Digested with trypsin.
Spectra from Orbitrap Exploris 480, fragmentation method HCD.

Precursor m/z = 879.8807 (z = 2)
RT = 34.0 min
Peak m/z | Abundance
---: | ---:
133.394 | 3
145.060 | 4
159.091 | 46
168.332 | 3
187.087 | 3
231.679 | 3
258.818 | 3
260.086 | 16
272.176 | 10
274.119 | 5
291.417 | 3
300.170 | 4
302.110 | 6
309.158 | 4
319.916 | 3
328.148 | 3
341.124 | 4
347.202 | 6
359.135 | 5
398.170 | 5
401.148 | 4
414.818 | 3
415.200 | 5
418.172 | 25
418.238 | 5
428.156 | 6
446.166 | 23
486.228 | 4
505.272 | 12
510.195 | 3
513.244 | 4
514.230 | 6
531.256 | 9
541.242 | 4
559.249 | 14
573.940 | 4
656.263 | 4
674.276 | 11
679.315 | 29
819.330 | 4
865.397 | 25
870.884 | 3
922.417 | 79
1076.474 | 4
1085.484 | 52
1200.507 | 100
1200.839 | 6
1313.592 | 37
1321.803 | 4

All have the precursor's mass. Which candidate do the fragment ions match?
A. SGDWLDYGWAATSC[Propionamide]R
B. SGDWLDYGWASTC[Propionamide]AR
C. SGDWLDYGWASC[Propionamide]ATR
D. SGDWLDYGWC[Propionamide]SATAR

Option: D; peptide: SGDWLDYGWC[Propionamide]SATAR. The matched b and y ions number 11 for A, 11 for B, 12 for C and 14 for D.

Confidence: strong, 90%
Peak labels:
- 347.20: y3
- 418.24: y4
- 505.27: y5
- 679.32: y6
- 865.40: y7
- 922.42: y8
- 1085.48: y9
- 1200.51: y10
- 1313.59: y11
- 145.06: b2
- 260.09: b3
- 446.17: b4
- 559.25: b5
- 674.28: b6
- 428.16: b4-H2O
- 541.24: b5-H2O
- 656.26: b6-H2O
- 819.33: b7-H2O
- 418.17: a4
- 531.26: a5
- 272.18: int WL-CO
- 300.17: int WL
- 359.14: int GDW
- 159.09: imm(W)